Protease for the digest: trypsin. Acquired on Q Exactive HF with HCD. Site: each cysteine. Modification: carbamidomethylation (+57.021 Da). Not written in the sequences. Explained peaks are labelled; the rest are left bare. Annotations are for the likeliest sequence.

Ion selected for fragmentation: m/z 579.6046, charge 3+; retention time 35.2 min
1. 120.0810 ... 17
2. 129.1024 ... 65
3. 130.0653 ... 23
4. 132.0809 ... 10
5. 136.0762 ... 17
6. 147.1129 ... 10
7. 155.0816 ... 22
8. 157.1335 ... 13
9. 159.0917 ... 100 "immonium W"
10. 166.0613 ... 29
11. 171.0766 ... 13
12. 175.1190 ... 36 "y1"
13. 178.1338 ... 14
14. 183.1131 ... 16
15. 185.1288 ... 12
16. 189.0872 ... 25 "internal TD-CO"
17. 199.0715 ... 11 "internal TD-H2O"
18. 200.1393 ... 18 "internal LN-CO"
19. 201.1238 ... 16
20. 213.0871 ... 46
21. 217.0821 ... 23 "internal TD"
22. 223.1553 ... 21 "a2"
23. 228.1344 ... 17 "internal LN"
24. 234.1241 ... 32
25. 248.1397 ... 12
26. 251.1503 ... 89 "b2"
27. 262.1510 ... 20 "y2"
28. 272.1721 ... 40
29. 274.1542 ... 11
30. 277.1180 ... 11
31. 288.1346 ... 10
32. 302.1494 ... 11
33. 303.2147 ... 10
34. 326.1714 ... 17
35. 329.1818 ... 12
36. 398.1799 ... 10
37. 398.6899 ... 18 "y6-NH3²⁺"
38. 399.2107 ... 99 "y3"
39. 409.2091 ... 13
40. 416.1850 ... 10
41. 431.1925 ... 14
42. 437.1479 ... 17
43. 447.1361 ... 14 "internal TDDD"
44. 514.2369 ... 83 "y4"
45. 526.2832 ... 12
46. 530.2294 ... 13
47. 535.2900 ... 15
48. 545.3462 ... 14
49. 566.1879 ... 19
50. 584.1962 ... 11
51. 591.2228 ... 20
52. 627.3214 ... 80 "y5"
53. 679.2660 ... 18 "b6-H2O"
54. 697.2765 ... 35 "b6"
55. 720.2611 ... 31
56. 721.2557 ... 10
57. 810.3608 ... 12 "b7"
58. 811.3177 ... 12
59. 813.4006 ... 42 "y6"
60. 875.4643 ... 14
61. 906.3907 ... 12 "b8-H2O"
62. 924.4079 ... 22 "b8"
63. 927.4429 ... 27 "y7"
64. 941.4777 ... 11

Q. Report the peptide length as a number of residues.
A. Length: 14 residues.

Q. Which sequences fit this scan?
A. LHTDDDLNWLDHSR
Estimated confidence: firm, 99%